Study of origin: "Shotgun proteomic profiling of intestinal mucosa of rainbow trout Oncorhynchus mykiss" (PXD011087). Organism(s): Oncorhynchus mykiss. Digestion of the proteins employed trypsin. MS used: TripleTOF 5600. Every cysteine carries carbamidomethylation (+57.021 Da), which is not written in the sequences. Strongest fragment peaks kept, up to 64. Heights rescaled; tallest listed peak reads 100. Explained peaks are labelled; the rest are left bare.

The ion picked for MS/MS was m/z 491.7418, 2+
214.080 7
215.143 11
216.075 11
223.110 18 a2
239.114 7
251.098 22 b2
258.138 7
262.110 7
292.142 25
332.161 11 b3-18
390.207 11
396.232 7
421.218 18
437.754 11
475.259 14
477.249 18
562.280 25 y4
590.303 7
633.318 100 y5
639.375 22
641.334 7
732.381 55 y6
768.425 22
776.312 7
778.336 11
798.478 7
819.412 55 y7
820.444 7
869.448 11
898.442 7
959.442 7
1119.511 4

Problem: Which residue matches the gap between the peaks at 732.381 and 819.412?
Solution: The peaks are 87.031 apart, matching serine (S) with residue mass 87.032.

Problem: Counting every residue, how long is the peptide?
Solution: Its length is 8 residues.

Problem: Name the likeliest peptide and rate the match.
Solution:
1. YSVAQVCR: almost certain

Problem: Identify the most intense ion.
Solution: The peak at m/z 633.318 comes from y5, that is, the last 5 residues (AQVCR), charge 1+.

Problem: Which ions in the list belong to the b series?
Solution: b2.